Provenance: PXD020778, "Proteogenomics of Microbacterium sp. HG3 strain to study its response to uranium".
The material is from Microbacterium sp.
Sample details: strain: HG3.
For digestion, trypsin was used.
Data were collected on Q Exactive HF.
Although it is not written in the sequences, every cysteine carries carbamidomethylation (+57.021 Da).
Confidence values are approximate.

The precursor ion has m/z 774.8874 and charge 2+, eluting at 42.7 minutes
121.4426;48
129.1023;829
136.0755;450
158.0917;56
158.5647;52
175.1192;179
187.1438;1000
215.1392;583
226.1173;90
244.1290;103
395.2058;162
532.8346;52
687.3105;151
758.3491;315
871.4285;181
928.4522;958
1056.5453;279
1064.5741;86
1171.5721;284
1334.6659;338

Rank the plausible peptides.
TLYDKGLAYEGYR (high, 99%)

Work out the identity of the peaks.
- 175.12: y1
- 395.21: y3
- 687.31: y5
- 758.35: y6
- 871.43: y7
- 928.45: y8
- 1056.55: y9
- 1171.57: y10
- 215.14: b2
- 158.09: y1-17
- 187.14: a2
- 244.13: int DK
- 136.08: imm Y